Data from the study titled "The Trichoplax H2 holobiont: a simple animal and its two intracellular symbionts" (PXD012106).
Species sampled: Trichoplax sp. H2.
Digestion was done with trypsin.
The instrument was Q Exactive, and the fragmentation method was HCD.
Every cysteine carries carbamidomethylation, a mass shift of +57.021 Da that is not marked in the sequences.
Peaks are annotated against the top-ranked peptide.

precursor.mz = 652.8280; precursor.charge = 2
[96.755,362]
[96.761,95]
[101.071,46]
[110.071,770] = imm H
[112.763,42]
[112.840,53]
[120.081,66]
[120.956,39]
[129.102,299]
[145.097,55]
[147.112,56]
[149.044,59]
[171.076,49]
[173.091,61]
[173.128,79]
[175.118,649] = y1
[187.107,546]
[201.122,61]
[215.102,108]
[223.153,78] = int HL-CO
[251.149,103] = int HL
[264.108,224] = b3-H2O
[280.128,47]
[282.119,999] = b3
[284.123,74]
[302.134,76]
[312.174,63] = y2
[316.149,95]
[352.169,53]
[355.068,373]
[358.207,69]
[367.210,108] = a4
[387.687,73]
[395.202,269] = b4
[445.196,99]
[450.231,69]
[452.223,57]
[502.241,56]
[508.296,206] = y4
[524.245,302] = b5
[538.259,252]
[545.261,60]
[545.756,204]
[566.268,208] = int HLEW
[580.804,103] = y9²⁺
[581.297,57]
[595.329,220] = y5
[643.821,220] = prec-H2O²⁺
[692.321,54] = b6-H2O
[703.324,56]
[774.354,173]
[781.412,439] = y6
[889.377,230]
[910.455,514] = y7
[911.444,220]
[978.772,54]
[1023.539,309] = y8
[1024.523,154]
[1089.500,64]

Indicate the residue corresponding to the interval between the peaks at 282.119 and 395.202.
Taking the difference yields 113.083, in agreement with leucine or isoleucine (L/I), residue mass 113.084.

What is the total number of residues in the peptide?
Residue count: 11.

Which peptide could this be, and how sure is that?
SGHLEWSPVHR
P(correct): 0.99